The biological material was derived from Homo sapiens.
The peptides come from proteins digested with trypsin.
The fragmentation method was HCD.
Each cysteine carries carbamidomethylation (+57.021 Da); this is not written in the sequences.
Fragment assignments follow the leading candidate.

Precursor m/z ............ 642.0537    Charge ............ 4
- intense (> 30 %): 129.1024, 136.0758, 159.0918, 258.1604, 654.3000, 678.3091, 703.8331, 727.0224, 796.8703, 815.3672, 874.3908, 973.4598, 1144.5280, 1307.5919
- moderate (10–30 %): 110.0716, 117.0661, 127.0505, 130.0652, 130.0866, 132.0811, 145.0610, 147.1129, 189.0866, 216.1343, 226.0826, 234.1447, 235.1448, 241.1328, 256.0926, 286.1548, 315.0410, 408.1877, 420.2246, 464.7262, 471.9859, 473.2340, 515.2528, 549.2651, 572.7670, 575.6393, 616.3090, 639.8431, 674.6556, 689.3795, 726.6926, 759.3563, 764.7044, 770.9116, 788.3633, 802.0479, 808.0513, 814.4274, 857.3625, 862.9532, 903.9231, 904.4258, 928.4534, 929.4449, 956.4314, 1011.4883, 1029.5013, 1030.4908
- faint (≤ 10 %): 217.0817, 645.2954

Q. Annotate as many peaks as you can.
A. 147.11 is y1+ +K, 234.14 is y2+ +S, 420.22 is y3+ +W, 549.27 is y4+ +E, 678.31 is y5+ +E, 815.37 is y6+ +H, 408.19 is y6++, 928.45 is y7+ +L, 464.73 is y7++, 1029.50 is y8+ +T, 515.25 is y8++, 1144.53 is y9+ +D, 572.77 is y9++, 1307.59 is y10+ +Y, 654.30 is y10++, 703.83 is y11++ +V, 796.87 is y12++ +W, 903.92 is y14++ +DV, 1011.49 is y16++ +SK, 674.66 is y16+++, 726.69 is y18+++ +GV, 764.70 is y19+++ +N, 145.06 is b2+ +GS, 759.36 is b8+, 874.39 is b9+ +D, 973.46 is b10+ +V, 129.10 is y1-H2O+, 130.09 is y1-NH3+, 216.13 is y2-H2O+, 645.30 is y10-H2O++, 788.36 is y12-NH3++, 127.05 is b2-H2O+, 256.09 is b3-H2O+, 857.36 is b9-NH3+, 956.43 is b10-NH3+, 117.07 is a2+, 189.09 is int SE-CO, 217.08 is int SE, 258.16 is int VW-CO, 286.15 is int VW, 110.07 is imm(H), 136.08 is imm(Y), 159.09 is imm(W), 727.02 is y18+++ iso1, 904.43 is y14++ iso1

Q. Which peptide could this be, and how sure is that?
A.
  GSENGVSKDVWVYDTLHEEWSK, probability 0.99

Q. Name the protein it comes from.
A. Ectoderm-neural cortex protein 1 (ENC1, O14682), residues 349 to 370.

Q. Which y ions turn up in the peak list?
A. y1, y2, y3, y4, y5, y6, y7, y8, y9, y10, y11, y12, y14, y16, y18 and y19.

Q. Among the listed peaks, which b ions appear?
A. b2, b8, b9 and b10.